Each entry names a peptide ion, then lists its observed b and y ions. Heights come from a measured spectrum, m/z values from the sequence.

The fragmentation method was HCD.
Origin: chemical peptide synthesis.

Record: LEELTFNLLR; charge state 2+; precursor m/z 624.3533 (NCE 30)
175.119|337 "y1"; 243.134|999 "b2"; 288.203|134 "y2"; 372.177|513 "b3"; 401.287|71 "y3"; 485.261|108 "b4"; 503.290|98 "y8++"; 515.330|227 "y4"; 586.308|42 "b5"; 662.398|434 "y5";
763.446|740 "y6"; 876.530|359 "y7"; 1005.573|638 "y8"; 1134.615|122 "y9"

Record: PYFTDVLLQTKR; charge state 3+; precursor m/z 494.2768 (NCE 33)
175.119|265 "y1"; 202.634|11 "y3++"; 261.123|333 "b2"; 266.664|24 "y4++"; 303.214|79 "y2"; 323.206|153 "y5++"; 379.748|95 "y6++"; 404.262|384 "y3"; 408.192|113 "b3"; 429.282|94 "y7++";
486.795|91 "y8++"; 509.239|52 "b4"; 532.320|907 "y4"; 537.319|275 "y9++"; 610.854|388 "y10++"; 624.266|492 "b5"; 645.404|999 "y5"; 692.385|195 "y11++"; 723.335|282 "b6"; 758.488|502 "y6";
836.419|91 "b7"; 857.557|137 "y7"; 949.503|5 "b8"; 972.584|211 "y8"; 1073.631|210 "y9"; 1220.700|15 "y10"

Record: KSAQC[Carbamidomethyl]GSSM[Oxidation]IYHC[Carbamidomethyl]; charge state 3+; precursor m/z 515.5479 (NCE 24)
179.048|524 "y1"; 208.119|26 "b4++"; 216.134|46 "b2"; 287.171|47 "b3"; 288.134|127 "b5++"; 296.631|136 "y4++"; 316.107|498 "y2"; 316.645|151 "b6++"; 360.161|216 "b7++"; 370.149|304 "y5++";
403.677|41 "b8++"; 413.665|518 "y6++"; 415.230|205 "b4"; 457.181|96 "y7++"; 477.194|185 "b9++"; 479.171|972 "y3"; 485.691|43 "y8++"; 533.736|67 "b10++"; 565.707|260 "y9++"; 575.261|122 "b5";
592.255|999 "y4"; 615.268|47 "b11++"; 629.736|30 "y10++"; 632.282|350 "b6"; 683.798|102 "b12++"; 719.314|386 "b7"; 739.290|493 "y5"; 806.346|251 "b8"; 826.322|480 "y6"; 913.354|148 "y7";
953.382|199 "b9"; 970.376|167 "y8"; 1066.466|26 "b10"

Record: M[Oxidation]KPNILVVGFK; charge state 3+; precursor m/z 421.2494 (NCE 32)
147.113|768 "y1"; 275.173|22 "y5++"; 276.138|164 "b2"; 294.181|378 "y2"; 300.662|34 "b5++"; 351.203|999 "y3"; 445.279|113 "y8++"; 450.271|929 "y4"; 487.233|467 "b4"; 549.340|972 "y5";
558.318|38 "b10++"; 600.317|810 "b5"; 662.424|260 "y6"; 713.401|118 "b6"; 812.470|37 "b7"

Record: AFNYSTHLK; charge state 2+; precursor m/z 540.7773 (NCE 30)
147.113|255 "y1"; 219.113|386 "b2"; 260.197|56 "y2"; 333.156|122 "b3"; 397.256|117 "y3"; 431.725|243 "y7++"; 498.303|61 "y4"; 505.259|217 "y8++"; 585.336|489 "y5"; 748.399|522 "y6";
862.442|999 "y7"